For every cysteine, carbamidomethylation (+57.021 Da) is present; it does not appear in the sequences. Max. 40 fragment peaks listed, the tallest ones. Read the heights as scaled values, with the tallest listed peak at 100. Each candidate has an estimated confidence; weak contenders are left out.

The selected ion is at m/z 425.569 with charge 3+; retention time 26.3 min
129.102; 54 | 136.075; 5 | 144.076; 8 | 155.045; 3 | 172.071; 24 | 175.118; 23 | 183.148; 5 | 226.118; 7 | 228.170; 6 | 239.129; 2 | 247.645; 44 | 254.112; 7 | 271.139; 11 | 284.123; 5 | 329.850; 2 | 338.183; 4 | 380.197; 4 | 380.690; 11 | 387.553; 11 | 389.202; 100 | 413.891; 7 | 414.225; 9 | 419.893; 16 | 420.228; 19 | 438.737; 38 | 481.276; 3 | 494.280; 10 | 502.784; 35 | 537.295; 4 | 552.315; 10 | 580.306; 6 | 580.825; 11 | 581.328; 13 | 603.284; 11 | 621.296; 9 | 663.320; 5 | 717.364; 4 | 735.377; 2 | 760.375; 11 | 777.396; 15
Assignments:
m/z 175.118: y1 +R
m/z 494.280: y3 +YR
m/z 247.645: y3++
m/z 777.396: y6 +PGE
m/z 389.202: y6++
m/z 438.737: y7++ +V
m/z 502.784: y8++ +K
m/z 552.315: y9++ +V
m/z 580.825: y10++ +G
m/z 387.553: y10+++
m/z 172.071: b2 +NG
m/z 271.139: b3 +V
m/z 239.129: y3-NH3++
m/z 663.320: y5-NH3
m/z 760.375: y6-NH3
m/z 380.197: y6-H2O++
m/z 380.690: y6-NH3++
m/z 155.045: b2-NH3
m/z 254.112: b3-NH3
m/z 481.276: b5-NH3
m/z 144.076: a2
m/z 419.893: precursor-NH3+++
m/z 228.170: int. VK
m/z 284.123: int. PGE
m/z 603.284: int. PGEYR
m/z 136.075: imm. Y
m/z 420.228: precursor-NH3+++ M+1
m/z 581.328: y10++ M+1
Candidate: NGVKVPGEYRR, 99%
Modifications: none; Share of listed intensity explained: 80%; From protein: Apoptosis-stimulating of p53 protein 2 (TP53BP2, Q13625); Position in protein: 104-114

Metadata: Taxon: Homo sapiens. Enzyme used for proteolysis: trypsin. Ions fragmented via HCD.